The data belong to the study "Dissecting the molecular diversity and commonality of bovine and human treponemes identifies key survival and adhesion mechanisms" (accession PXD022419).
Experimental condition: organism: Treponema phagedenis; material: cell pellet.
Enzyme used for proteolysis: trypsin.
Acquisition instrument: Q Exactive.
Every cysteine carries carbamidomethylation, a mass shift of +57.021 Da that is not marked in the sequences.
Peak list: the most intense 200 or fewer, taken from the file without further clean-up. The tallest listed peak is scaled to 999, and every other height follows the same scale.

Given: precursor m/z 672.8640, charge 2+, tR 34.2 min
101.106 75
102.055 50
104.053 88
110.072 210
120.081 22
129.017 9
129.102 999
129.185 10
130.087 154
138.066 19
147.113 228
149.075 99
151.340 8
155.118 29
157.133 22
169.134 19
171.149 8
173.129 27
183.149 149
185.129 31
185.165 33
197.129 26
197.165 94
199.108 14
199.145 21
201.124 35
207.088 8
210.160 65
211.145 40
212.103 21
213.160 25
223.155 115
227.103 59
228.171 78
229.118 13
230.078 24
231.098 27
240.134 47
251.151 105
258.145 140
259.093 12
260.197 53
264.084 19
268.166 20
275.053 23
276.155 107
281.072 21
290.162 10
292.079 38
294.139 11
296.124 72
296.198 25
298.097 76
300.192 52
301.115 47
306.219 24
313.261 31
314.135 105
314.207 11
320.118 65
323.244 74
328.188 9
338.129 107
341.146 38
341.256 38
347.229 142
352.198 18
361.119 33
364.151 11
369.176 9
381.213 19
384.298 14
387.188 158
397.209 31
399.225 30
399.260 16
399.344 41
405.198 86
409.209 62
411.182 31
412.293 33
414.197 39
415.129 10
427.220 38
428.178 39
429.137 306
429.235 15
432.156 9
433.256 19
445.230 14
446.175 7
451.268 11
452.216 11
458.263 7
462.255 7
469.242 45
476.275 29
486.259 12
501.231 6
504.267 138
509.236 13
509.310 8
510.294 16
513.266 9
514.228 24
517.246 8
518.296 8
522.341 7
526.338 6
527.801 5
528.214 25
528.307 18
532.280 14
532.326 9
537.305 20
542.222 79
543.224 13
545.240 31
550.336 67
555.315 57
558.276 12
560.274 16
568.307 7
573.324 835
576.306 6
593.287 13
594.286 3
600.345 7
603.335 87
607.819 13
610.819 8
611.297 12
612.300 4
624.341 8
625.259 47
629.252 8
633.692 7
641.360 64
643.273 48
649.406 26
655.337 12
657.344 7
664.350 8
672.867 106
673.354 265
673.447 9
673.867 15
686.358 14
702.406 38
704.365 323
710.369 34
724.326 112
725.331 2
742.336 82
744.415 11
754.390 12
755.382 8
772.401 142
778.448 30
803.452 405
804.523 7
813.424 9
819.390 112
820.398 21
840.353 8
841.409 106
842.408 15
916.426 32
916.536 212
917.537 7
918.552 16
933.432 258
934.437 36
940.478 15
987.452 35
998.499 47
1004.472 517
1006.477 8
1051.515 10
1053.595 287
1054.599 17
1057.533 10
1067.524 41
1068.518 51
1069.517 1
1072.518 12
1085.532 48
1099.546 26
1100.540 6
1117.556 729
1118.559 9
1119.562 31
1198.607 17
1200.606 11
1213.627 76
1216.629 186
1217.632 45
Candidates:
  KVLANDMPESLK	99%
Calculated mass: 1343.7119 Da; Share of listed intensity explained: 54%; Cleavages seen: 11 of 11; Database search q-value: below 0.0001; From protein: Glucose-6-phosphate isomerase (pgi, A0A0B7H033); Location: 505-516; Precursor neutral mass: 1343.713 Da; Order taken from the database: none
Peak identities: y1 147.113, y2 260.197, y3 347.229, y4 476.275, y5 573.324, y6 704.365, y7 819.390, y8 933.432, y9 1004.472, y10 1117.556, y11 1216.629, b2 228.171, b3 341.256, b4 412.293, b5 526.338, b6 641.360, b7 772.401, b9 998.499, b10 1085.532, b11 1198.607, y1-H2O 129.102, y1-NH3 130.087, y4-H2O 458.263, y5-H2O 555.315, y6-H2O 686.358, y9-NH3 987.452, y10-H2O 1099.546, b2-H2O 210.160, b2-NH3 211.145, b3-H2O 323.244, b5-NH3 509.310, b6-NH3 624.341, b7-H2O 754.390, b7-NH3 755.382, b10-H2O 1067.524, a1 101.106, a3 313.261, a4 384.298, a10 1057.533, precursor-NH3++ 664.350, precursor++ 672.867, int LA-CO 157.133, int SL-CO 173.129, int LA 185.129, int VL-CO 185.165, int PE-CO 199.108, int SL 201.124, int VL 213.160, int PE 227.103, int ND 230.078, int PES-H2O 296.124, int AND 301.115, int PES 314.135, int NDM 361.119, int LAND 414.197, int PESL 427.220, int ANDM 432.156, immonium E 102.055, immonium M 104.053, y7 M+1 820.398, y8 M+1 934.437, y10-H2O M+1 1100.540, y10 M+1 1118.559, y11 M+1 1217.632
Likely co-fragmented peptide: MCHITVVVEEK/2 at m/z 672.84, with y2 276.155, b2 292.079, y3 405.198, b3 429.137, y4 504.267, b4 542.222, y5 603.335, b5 643.273, y6 702.406, b6 742.336, y7 803.452, b7 841.409, y8 916.536, b8 940.478, y9 1053.595, b9 1069.517, y10 1213.627